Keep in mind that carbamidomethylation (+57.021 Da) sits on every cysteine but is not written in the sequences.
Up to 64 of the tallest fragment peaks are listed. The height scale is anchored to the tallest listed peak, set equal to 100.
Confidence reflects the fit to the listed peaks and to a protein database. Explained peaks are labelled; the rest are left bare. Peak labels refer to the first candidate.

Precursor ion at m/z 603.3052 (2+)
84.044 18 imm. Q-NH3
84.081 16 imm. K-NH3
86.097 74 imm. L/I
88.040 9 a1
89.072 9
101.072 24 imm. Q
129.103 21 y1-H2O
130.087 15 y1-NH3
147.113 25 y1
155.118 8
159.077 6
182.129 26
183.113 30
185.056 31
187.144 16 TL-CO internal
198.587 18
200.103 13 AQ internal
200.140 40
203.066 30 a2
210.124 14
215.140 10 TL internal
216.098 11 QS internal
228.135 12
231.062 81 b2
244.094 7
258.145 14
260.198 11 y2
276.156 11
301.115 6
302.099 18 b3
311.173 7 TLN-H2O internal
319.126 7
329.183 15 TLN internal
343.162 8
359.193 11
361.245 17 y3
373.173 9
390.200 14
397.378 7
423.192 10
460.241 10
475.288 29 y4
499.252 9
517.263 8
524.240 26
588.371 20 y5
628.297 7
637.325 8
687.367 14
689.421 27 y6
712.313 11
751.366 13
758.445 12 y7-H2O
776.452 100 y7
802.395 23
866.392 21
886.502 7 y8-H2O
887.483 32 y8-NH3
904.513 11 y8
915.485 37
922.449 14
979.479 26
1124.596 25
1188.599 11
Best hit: DDAQSTLNTLK
P(correct): 99%
Elemental formula: C49H84N14O21
Explained intensity: 55%
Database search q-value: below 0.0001
From protein: Band 7 domain-containing protein (FUT82_07710, A0A0B7H018)
Neutral mass: 1204.596 Da
Further peaks fit a co-eluting peptide: QVLDNLTM(ox)EK (2+, m/z 603.81): 228.135 [b2], 276.156 [y2], 423.192 [y3], 524.240 [y4], 637.325 [y5], 751.366 [y6], 866.392 [y7], 979.479 [y8]

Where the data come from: Conditions of this sample: organism: Treponema phagedenis; material: cell pellet. Digestion protease: trypsin. Instrument of acquisition: Q Exactive.